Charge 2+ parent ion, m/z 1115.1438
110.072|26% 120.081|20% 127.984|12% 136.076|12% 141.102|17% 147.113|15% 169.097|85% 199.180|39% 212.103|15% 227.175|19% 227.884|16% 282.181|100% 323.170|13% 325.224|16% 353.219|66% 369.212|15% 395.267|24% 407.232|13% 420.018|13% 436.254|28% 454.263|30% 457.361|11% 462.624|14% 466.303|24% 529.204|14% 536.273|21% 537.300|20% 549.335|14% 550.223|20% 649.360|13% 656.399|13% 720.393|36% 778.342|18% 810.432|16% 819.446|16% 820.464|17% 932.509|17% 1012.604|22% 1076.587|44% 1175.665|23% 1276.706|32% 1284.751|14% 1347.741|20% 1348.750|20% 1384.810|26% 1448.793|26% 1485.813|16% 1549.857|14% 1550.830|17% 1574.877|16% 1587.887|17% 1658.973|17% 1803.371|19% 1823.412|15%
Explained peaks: 147.113 y1 +K | 407.232 y3 +M(ox)I | 536.273 y4 +E | 649.360 y5 +L | 720.393 y6 +A | 1076.587 y10 | 1175.665 y11 +V | 1276.706 y12 +T | 1347.741 y13 +A | 1448.793 y14 +T | 1549.857 y15 +T | 227.175 b2 +II | 395.267 b4 +PA | 656.399 y6-CH4SO | 1012.604 y10-CH4SO | 199.180 a2 | 282.181 internal IPA | 353.219 internal PAIA | 454.263 internal PAIAT | 1348.750 y13 iso1
Top candidate: IIPAIATTTATVSGLVALEM(ox)IK, 0.99
Modified residues: oxidation on M20
Monoisotopic mass: 2228.2702 Da
Error: +1.3 ppm
Taxon: Homo sapiens
Measured neutral mass: 2228.273 Da

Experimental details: Organism(s): Homo sapiens. The peptides come from proteins digested with trypsin. The spectra come from Q Exactive Plus, and fragmentation was by HCD.